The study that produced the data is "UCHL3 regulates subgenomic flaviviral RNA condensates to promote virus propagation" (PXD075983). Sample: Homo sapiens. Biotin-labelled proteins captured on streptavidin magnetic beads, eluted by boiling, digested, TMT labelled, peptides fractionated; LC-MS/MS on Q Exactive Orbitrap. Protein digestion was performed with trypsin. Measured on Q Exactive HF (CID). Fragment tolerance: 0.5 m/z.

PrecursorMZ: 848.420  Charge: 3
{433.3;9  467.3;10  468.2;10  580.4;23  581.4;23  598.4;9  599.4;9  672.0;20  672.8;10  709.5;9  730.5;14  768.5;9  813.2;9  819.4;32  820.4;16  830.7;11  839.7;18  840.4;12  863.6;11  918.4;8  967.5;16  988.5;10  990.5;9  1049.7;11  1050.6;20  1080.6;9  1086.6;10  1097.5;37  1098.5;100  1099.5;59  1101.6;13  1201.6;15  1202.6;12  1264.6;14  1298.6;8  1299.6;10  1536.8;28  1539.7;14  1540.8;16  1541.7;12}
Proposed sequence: [TMTpro]-EAQDAPGLDPQGAADC[Carbamidomethyl]AQGVLR, probability 60%
Matched peaks: y8 918.4, y13²⁺ 672.0, b5 819.4, b8 1086.6, b9 1201.6, b10 1298.6, b14²⁺ 813.2, b18²⁺ 1050.6, b4-H2O 730.5, b13-H2O 1536.8, b5 13C 820.4, b9 13C 1202.6